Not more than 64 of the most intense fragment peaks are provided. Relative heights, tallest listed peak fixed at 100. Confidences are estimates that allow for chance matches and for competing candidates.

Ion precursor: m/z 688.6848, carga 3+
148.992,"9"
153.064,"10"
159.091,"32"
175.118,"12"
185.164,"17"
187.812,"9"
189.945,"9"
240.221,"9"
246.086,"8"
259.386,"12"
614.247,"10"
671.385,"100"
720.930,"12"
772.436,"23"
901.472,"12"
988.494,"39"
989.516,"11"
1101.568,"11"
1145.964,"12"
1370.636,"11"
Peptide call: VLDSNTFWLSETPNVVSR
ID confidence: 0.90
Precursor mass error: +0.1 ppm; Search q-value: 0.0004; Species: Flavobacterium johnsoniae
Fragment ions: 175.118 [y(1)]; 671.385 [y(6)]; 772.436 [y(7)]; 901.472 [y(8)]; 988.494 [y(9)]; 1101.568 [y(10)]; 185.164 [a(2)]; 159.091 [immonium W]

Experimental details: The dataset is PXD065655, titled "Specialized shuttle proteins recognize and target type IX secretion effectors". Species: Flavobacterium johnsoniae. Sample conditions: strain: CJ1827 (streptomycin-resistant derivative of ATCC 17061); material: cell lysate; medium: Casitone Yeast Extract (CYE); extract: anti-GFP co-immunoprecipitation after DSSO cross-linking. Proteins were digested with trypsin. MS used: Q Exactive Plus. Note that fragments of known charge are reported as if singly charged.